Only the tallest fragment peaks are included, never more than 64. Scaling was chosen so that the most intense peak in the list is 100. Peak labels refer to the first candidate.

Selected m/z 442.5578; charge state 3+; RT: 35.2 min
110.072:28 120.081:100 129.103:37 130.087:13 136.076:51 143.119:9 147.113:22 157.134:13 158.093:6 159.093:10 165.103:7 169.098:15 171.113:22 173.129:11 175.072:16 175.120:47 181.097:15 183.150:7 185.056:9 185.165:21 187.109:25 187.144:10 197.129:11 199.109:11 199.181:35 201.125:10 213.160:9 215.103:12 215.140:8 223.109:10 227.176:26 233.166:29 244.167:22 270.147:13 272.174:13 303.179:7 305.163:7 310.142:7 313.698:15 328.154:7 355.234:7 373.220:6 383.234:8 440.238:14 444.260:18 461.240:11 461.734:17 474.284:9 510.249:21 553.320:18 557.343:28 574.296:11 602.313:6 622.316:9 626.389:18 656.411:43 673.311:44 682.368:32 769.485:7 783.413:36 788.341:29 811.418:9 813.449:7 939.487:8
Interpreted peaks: {"175.120": "y1 +R", "474.284": "y3 +LW", "682.368": "y5 +AH", "811.418": "y6 +E", "939.487": "y7 +Q", "158.093": "y1-NH3", "461.240": "y7-H2O²⁺", "461.734": "y7-NH3²⁺", "185.056": "b2-H2O", "175.072": "a2", "110.072": "immonium H", "159.093": "immonium W"}
Candidates:
#1 DSAIQEAHLWR - near certain, 99%
Molecular formula: C58H88N18O18
Explained intensity: 17%
Backbone bonds with an ion: 5 of 10
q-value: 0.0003
Measured neutral mass: 1324.652 Da

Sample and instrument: Peptides were produced with trypsin as the protease. The experiment used HCD for fragmentation.